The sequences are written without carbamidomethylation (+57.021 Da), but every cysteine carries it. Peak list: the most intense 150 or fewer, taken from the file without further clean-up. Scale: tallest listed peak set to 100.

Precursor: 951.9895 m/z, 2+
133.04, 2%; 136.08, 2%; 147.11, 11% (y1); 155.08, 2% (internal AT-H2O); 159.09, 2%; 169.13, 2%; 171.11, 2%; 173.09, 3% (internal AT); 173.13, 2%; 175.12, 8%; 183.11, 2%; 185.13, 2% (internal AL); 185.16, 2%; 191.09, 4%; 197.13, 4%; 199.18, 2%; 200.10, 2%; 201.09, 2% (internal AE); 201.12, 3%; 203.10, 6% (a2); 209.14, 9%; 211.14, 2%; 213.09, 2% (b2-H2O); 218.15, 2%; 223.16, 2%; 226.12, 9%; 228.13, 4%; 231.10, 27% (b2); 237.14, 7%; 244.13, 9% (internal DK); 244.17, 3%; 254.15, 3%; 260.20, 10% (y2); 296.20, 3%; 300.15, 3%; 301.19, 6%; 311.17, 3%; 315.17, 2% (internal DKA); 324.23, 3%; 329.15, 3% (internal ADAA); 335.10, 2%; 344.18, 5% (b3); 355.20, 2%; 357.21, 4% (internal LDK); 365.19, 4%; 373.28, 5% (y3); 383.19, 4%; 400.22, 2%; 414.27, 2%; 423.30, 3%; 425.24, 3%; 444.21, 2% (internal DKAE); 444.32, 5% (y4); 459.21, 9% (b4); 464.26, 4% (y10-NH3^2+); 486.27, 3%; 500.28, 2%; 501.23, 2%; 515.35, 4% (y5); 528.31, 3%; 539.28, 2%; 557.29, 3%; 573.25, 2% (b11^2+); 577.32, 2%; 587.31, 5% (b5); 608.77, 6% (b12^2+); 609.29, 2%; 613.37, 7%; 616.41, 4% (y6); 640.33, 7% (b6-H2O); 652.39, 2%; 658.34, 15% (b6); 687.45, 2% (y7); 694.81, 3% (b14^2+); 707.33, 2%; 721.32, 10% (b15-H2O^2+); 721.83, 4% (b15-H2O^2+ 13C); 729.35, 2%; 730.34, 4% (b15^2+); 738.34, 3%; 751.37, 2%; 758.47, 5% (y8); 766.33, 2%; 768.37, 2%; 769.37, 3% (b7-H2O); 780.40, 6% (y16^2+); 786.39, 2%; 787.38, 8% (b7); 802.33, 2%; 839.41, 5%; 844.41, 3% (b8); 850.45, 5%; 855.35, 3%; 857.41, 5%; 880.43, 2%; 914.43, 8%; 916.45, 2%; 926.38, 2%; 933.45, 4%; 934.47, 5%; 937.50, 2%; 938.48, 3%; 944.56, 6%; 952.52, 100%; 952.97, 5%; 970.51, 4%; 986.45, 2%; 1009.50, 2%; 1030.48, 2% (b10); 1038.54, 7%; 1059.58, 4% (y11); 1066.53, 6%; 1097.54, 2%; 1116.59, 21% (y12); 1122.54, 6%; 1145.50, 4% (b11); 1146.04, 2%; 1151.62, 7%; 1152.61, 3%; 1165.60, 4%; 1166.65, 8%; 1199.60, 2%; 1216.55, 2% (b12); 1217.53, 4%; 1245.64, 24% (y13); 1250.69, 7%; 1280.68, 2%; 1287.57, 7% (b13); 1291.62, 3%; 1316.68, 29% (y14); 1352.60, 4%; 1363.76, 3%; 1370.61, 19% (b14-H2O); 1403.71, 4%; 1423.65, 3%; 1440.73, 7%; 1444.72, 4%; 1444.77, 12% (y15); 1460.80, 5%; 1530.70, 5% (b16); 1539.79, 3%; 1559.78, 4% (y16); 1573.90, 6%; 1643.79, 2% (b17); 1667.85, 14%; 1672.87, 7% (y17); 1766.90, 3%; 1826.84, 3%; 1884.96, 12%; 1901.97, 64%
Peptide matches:
- TELDKAEGDADAATAALIK - 99%
Modifications: none
Error: +3.3 ppm
Backbone bonds with an ion: 16 of 18
Measured neutral mass: 1901.964 Da
Residues whose order the peaks leave open: T1-E2, D9-A10

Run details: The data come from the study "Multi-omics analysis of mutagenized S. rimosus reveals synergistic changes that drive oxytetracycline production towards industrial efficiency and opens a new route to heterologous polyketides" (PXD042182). Taxon: Streptomyces rimosus subsp. rimosus. Sample details: material: cells. Protease used: trypsin. The instrument used was Q Exactive HF. Fragment peaks have been charge-reduced to 1+ wherever their charge could be determined.